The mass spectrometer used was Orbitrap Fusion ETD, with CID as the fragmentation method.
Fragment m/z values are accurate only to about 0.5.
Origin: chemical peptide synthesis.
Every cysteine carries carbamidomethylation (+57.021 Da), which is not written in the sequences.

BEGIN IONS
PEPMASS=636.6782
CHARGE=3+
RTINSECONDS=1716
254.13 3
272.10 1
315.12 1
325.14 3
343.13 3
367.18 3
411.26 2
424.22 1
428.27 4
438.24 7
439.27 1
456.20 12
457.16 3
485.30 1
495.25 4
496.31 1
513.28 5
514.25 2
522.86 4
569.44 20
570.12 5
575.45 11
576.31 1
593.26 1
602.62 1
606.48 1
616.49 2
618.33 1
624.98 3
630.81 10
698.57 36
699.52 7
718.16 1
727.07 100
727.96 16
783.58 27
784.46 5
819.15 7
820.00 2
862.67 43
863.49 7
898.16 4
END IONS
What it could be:
  LASALGPSQEQHAILASSK - good
Theoretical neutral mass: 1907.0112 Da; Precursor mass error: +0.8 ppm; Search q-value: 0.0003
Identified fragments: 254.13 b3-H2O, 325.14 b4-H2O, 343.13 b4, 438.24 b5-H2O, 439.27 b5-H2O iso1, 456.20 b5, 457.16 b5 iso1, 495.25 b6-H2O, 496.31 b6-H2O iso1, 513.28 b6, 514.25 b6 iso1, 522.86 y15^3+, 569.44 y17-H2O^3+, 575.45 y17^3+, 630.81 parent-H2O^3+, 698.57 y13^2+, 727.07 y14^2+, 783.58 y15^2+, 819.15 y16^2+, 862.67 y17^2+, 898.16 y18^2+